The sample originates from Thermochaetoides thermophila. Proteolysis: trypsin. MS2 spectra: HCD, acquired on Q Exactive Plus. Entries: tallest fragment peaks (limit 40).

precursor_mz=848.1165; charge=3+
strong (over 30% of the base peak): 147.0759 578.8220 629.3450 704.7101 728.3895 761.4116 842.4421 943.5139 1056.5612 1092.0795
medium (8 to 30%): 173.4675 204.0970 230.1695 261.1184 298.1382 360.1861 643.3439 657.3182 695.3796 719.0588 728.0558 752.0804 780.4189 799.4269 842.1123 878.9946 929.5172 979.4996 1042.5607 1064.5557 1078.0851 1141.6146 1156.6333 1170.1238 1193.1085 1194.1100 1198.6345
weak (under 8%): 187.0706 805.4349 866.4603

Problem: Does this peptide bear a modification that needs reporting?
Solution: Yes, list a TMT 6/10/11-plex tag on the N-terminus, a TMT 6/10/11-plex tag on K2 and a TMT 6/10/11-plex tag on K9.

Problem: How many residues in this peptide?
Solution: Residue count: 17.

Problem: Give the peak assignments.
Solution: y(1) (147.0759), y(2) (204.0970), y(3) (261.1184), y(4) (360.1861), y(7) (657.3182), b(6) (1156.6333), b(6)++ (578.8220), b(7)++ (643.3439), b(9)++ (878.9946), b(10)++ (943.5139), b(12)++ (1056.5612), b(13)++ (1092.0795), b(14)++ (1141.6146), b(15)++ (1170.1238), b(16)++ (1198.6345), y(2)-NH3 (187.0706), precursor-H2O+++ (842.1123), precursor-NH3+++ (842.4421), internal-PEA (298.1382), intact tag (230.1695)

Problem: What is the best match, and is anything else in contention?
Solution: [TMT6plex]-AK[TMT6plex]YGYDENK[TMT6plex]EPEAVGGQ (confident, 99%)

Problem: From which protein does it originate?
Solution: Putative fatty acid binding protein (CTHT_0038410, G0S8K5, Chaetomium thermophilum), residues 88 to 104.